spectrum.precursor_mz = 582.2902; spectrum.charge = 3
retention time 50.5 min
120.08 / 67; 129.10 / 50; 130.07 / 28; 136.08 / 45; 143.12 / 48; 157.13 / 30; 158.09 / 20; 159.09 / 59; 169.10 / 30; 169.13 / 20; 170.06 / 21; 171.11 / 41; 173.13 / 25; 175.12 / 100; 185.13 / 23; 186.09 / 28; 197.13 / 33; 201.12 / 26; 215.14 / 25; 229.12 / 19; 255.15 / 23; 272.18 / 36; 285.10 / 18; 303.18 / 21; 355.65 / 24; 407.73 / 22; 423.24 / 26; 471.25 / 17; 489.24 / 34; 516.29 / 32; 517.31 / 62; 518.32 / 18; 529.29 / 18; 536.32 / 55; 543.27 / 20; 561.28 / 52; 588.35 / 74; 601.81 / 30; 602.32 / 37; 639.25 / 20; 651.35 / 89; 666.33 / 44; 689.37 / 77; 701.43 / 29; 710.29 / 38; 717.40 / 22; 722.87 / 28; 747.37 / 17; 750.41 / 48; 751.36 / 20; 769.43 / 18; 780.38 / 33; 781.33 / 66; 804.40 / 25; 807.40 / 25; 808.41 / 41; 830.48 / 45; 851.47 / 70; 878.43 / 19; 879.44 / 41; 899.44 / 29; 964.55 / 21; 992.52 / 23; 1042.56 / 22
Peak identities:
* 175.12 = y(1)
* 651.35 = y(5)
* 851.47 = y(7)
* 120.08 = immonium F
* 781.33 = b(8)
* 536.32 = y(4)
* 750.41 = y(6)
* 710.29 = b(7)
* 423.24 = y(3)
* 355.65 = b(7)++
* 964.55 = y(8)
* 158.09 = y(1)-NH3
* 639.25 = b(6)
* 285.10 = b(2)
Best hit: M(+15.99)HGPAEAALTVDLFTR - 0.90
Mods: oxidation on M1; Intensity explained: 29%; Bond coverage: 10 of 15; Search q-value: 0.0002; Protein: Malate synthase G (aceB, Q0REJ5); Position in protein: 398-413; Taxon: Frankia alni; Measured neutral mass: 1743.849 Da
Probable second peptide in the scan: VFKGGVEPVEIASALAR (3+, m/z 581.66): y(5) 517.31, b(6) 588.35, y(7) 701.43, y(8) 830.48, b(10) 1042.56

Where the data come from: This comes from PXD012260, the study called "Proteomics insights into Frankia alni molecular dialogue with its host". The sample under study is from Frankia alni ACN14a. Protease for the digest: trypsin. The experiment used Q Exactive as its mass spectrometer.